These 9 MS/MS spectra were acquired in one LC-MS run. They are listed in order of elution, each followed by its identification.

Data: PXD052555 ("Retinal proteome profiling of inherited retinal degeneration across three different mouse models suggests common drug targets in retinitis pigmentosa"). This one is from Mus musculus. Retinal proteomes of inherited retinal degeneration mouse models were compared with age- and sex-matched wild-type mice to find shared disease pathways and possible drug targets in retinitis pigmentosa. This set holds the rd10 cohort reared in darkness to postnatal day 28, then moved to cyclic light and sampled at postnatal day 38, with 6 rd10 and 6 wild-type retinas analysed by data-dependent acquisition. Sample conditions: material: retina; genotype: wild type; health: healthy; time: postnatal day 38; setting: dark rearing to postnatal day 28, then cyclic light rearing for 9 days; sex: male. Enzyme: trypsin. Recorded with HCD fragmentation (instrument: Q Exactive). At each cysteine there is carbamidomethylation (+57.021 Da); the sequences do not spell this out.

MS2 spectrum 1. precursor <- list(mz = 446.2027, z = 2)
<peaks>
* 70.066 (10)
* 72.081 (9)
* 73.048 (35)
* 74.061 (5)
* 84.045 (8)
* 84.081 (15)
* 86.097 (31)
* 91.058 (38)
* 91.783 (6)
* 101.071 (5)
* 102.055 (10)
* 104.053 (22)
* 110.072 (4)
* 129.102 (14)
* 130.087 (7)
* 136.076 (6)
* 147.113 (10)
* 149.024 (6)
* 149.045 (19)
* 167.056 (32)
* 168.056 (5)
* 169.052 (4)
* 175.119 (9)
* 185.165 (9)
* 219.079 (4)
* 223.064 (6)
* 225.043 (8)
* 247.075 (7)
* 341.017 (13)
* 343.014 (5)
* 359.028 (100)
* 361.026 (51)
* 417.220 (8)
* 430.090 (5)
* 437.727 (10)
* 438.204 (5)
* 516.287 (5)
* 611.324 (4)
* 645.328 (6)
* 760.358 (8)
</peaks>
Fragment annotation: 175.119 is y1, 417.220 is y3, 516.287 is y4, 645.328 is y5, 760.358 is y6, 247.075 is b2, 219.079 is a2, 72.081 is Imm-V, 84.045 is Imm-E-H2O, 101.071 is Imm-Q, 102.055 is Imm-E, 104.053 is Imm-M
Match: MDEVQNR
Match probability: 90%
Formula: C34H58N12O14S | Mass error: -0.9 ppm | Measured neutral mass: 890.391 Da

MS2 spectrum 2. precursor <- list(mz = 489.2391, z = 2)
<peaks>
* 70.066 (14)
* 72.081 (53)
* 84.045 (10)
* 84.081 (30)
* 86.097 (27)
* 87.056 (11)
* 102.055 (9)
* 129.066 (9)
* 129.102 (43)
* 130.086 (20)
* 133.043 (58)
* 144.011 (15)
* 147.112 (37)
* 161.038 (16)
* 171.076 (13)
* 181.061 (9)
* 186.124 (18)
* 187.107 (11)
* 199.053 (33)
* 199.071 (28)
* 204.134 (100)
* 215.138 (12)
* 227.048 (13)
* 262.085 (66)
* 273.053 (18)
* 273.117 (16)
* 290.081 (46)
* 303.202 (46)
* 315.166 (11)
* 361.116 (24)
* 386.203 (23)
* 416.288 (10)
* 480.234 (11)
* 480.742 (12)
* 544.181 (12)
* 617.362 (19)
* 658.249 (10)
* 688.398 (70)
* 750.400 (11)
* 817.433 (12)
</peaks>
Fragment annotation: 147.112 is y1, 204.134 is y2, 303.202 is y3, 416.288 is y4, 617.362 is y6, 688.398 is y7, 817.433 is y8, 290.081 is b2, 361.116 is b3, 129.102 is y1-H2O, 130.086 is y1-NH3, 186.124 is y2-H2O, 187.107 is y2-NH3, 544.181 is b5-H2O, 658.249 is b6-NH3, 133.043 is a1, 262.085 is a2, 480.234 is parent-H2O(2+), 273.117 is ASN internal, 315.166 is SNI internal, 386.203 is ASNI internal, 72.081 is Imm-V, 84.045 is Imm-E-H2O, 84.081 is Imm-K-NH3, 86.097 is Imm-L/I, 87.056 is Imm-N, 102.055 is Imm-E
Match: CEASNIVGK
Match probability: 99%
Formula: C39H68N12O15S | Mass error: -1.2 ppm | Measured neutral mass: 976.464 Da

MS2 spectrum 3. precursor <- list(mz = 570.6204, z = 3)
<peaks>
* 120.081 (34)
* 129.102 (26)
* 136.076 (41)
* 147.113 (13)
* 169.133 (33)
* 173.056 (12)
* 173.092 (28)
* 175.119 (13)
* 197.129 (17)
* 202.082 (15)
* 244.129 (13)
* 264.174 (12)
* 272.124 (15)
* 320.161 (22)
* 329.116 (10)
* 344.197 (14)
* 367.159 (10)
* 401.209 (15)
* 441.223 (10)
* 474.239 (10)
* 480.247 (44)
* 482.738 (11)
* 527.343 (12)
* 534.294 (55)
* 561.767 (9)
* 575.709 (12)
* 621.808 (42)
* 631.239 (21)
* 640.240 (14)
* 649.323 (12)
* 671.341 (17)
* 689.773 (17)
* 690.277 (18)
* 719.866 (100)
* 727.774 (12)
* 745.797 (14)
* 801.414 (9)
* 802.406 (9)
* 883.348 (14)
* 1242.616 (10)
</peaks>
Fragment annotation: 147.113 is y1, 1242.616 is y11, 621.808 is y11(2+), 671.341 is y12(2+), 719.866 is y13(2+), 480.247 is y13(3+), 173.056 is b2, 272.124 is b3, 129.102 is y1-H2O, 244.129 is a3
Match: DGVPVSSEAERHELGK
Match probability: 90%
Formula: C71H116N22O27 | Mass error: +0.8 ppm | Measured neutral mass: 1708.839 Da

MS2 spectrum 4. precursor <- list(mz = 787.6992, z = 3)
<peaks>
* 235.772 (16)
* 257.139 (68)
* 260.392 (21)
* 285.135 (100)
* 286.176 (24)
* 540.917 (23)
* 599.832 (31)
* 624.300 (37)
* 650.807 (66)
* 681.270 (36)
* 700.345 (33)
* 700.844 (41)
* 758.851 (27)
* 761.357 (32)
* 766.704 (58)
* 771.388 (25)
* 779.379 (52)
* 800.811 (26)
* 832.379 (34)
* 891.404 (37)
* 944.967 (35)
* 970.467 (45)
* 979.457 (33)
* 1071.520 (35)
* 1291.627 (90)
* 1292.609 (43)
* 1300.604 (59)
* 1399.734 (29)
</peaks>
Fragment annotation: 624.300 is y5, 761.357 is y6, 1300.604 is y11, 650.807 is y11(2+), 700.345 is y12(2+), 979.457 is b17(2+), 700.844 is y12(2+) iso1
Match: KM[+15.9949]EIVDDDVPSFHAHGYQEK
Match probability: 90%
Formula: C103H153N27O35S | Mass error: +0.6 ppm | Measured neutral mass: 2360.076 Da

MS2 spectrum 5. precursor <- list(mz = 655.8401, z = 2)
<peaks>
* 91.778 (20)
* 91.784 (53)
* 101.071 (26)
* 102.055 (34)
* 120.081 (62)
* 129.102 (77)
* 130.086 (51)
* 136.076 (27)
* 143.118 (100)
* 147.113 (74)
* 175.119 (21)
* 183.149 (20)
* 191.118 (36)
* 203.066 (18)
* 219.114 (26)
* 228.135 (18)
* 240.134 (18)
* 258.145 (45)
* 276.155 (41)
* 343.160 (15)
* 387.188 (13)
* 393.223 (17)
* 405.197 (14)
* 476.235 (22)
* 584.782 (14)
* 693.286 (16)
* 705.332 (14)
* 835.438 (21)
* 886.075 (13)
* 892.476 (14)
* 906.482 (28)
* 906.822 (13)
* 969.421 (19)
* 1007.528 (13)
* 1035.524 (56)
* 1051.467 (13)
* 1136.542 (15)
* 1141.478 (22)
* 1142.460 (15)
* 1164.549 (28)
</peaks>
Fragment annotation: 147.113 is y1, 276.155 is y2, 405.197 is y3, 476.235 is y4, 219.114 is b2, 835.438 is b7, 906.482 is b8, 1035.524 is b9, 129.102 is y1-H2O, 130.086 is y1-NH3, 258.145 is y2-H2O, 387.188 is y3-H2O, 705.332 is b6-NH3, 191.118 is a2, 1007.528 is a9, 102.055 is Imm-E, 120.081 is Imm-F
Match: AFAERFLAEEK
Match probability: 99%
Formula: C60H91N15O18 | Mass error: -0.8 ppm | Measured neutral mass: 1309.666 Da

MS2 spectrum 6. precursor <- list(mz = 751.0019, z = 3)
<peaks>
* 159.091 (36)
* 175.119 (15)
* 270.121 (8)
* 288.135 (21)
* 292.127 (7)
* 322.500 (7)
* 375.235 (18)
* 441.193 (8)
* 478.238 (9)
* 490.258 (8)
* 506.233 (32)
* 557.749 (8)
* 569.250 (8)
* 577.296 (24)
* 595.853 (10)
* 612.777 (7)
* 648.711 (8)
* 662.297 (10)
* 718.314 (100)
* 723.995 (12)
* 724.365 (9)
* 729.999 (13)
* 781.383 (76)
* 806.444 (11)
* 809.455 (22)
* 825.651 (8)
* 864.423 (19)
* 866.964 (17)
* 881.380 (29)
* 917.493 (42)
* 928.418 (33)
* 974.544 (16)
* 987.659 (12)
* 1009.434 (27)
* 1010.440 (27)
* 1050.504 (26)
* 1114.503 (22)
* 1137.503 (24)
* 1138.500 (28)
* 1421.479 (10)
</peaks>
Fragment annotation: 175.119 is y1, 375.235 is y3, 490.258 is y4, 577.296 is y5, 724.365 is y6, 781.383 is y7, 928.418 is y8, 1114.503 is y9, 557.749 is y9(2+), 506.233 is b4, 718.314 is b6, 881.380 is b7, 441.193 is b7(2+), 1009.434 is b8, 1137.503 is b9, 569.250 is b9(2+), 662.297 is b10(2+), 864.423 is y8-CH4SO, 1050.504 is y9-CH4SO, 612.777 is y10-H2O(2+), 1010.440 is y16-H2O(2+), 478.238 is a4, 292.127 is YQ internal, 159.091 is Imm-W, 1138.500 is b9 iso1
Match: RGEYPDYQQWM[+15.9949]GFSDSIR
Match probability: 99%
Formula: C99H139N27O32S | Mass error: +1.7 ppm | Measured neutral mass: 2249.984 Da

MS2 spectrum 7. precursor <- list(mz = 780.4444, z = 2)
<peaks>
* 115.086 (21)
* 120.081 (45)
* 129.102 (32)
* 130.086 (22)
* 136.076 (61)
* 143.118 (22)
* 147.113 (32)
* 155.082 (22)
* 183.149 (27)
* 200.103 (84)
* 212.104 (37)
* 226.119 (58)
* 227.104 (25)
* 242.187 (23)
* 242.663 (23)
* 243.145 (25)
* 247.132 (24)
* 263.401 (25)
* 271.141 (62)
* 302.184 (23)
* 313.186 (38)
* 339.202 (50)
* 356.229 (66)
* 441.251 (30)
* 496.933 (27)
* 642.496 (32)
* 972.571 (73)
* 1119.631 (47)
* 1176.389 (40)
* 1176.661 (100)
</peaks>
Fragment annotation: 147.113 is y1, 972.571 is y9, 1119.631 is y10, 1176.661 is y11, 200.103 is b3, 271.141 is b4, 441.251 is b6, 129.102 is y1-H2O, 130.086 is y1-NH3, 242.187 is y2-H2O, 243.145 is a4, 313.186 is GAAL internal, 120.081 is Imm-F
Match: AGAALGFGTDNVILIK
Match probability: 90%
Formula: C71H118N18O21 | Mass error: +1.5 ppm | Measured neutral mass: 1558.874 Da

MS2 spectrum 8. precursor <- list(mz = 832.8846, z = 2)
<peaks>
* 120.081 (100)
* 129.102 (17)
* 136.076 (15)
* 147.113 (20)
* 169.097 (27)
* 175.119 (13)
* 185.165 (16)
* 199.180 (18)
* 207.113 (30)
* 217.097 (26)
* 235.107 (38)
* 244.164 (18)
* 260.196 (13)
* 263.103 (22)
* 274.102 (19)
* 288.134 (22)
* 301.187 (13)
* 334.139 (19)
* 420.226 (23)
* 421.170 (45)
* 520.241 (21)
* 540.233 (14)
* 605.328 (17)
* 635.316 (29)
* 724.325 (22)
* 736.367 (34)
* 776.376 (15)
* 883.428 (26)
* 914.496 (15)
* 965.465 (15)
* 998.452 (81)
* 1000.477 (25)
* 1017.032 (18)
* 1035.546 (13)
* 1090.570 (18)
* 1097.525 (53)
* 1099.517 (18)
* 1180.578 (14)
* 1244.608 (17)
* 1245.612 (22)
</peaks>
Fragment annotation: 147.113 is y1, 260.196 is y2, 420.226 is y3, 635.316 is y5, 736.367 is y6, 883.428 is y7, 998.452 is y8, 1097.525 is y9, 1244.608 is y10, 235.107 is b2, 421.170 is b4, 129.102 is y1-H2O, 217.097 is b2-H2O, 288.134 is b3-H2O, 207.113 is a2, 263.103 is DF internal, 274.102 is SAD internal, 334.139 is ADF internal, 120.081 is Imm-F, 1245.612 is y10 iso1
Match: FSADFVDFTSQCLK
Match probability: 99%
Formula: C75H109N17O24S | Mass error: -0.3 ppm | Measured neutral mass: 1663.755 Da

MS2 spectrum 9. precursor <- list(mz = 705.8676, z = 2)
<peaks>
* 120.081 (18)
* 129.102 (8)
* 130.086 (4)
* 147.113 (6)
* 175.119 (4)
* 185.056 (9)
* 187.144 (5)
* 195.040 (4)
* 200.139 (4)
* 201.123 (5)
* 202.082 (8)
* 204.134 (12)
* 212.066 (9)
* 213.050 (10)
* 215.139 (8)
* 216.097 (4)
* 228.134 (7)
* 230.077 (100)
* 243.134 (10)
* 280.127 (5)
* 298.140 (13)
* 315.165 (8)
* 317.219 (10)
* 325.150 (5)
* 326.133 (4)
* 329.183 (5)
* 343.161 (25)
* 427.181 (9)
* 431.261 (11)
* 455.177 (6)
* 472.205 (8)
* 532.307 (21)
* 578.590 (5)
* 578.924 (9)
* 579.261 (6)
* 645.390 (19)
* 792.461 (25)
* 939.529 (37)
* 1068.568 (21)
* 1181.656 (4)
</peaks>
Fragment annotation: 147.113 is y1, 204.134 is y2, 317.219 is y3, 431.261 is y4, 532.307 is y5, 645.390 is y6, 792.461 is y7, 939.529 is y8, 1068.568 is y9, 1181.656 is y10, 230.077 is b2, 343.161 is b3, 472.205 is b4, 129.102 is y1-H2O, 130.086 is y1-NH3, 212.066 is b2-H2O, 213.050 is b2-NH3, 325.150 is b3-H2O, 326.133 is b3-NH3, 455.177 is b4-NH3, 202.082 is a2, 315.165 is a3, 187.144 is LT-CO internal, 200.139 is NL-CO internal, 215.139 is LT internal, 216.097 is TN internal, 228.134 is NL internal, 243.134 is LE internal, 329.183 is LTN internal, 120.081 is Imm-F
Match: DNLEFFLTNLGK
Match probability: 99%
Formula: C65H99N15O20 | Mass error: +1.1 ppm | Measured neutral mass: 1409.721 Da